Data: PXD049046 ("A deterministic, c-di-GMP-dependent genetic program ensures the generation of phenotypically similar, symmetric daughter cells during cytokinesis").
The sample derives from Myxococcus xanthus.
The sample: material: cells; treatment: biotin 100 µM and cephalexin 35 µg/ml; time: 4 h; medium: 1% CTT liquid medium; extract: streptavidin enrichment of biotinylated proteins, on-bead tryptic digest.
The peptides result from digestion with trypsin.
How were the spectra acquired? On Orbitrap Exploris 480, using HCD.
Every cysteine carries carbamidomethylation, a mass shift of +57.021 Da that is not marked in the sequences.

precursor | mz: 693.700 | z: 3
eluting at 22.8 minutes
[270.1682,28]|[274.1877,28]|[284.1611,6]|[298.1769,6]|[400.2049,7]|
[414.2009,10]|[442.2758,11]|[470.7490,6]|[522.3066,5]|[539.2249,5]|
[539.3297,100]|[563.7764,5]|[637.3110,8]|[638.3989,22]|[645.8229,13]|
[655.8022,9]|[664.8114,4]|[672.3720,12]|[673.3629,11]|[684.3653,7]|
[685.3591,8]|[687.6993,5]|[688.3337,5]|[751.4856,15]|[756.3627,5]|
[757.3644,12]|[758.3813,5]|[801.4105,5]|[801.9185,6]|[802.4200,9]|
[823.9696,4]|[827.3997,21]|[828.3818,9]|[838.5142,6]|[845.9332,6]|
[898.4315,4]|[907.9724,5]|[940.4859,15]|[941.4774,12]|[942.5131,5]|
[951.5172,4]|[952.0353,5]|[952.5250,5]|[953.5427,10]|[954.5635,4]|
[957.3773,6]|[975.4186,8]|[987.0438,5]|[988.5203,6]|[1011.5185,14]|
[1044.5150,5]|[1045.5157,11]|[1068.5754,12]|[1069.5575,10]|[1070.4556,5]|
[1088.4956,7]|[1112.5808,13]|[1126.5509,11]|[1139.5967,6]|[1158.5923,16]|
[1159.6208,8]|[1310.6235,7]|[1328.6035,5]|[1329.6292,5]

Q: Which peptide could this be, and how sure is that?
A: LQDRQDALADN[Deamidated]SLVPPVAR (99%)

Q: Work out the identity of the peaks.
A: 442.2758 y4+; 539.3297 y5+; 270.1682 y5++; 638.3989 y6+; 751.4856 y7+; 838.5142 y8+; 953.5427 y9+; 1068.5754 y10+; 1139.5967 y11+; 756.3627 b6+; 827.3997 b7+; 414.2009 b7++; 940.4859 b8+; 470.7490 b8++; 1011.5185 b9+; 1126.5509 b10+; 563.7764 b10++; 1328.6035 b12+; 664.8114 b12++; 522.3066 y5-NH3+; 655.8022 b12-H2O++; 687.6993 p-H2O+++

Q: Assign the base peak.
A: The ion at m/z 539.3297 is y5+, corresponding to the last 5 residues (PPVAR), charge 1+.

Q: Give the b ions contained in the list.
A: b6, b7, b8, b9, b10 and b12.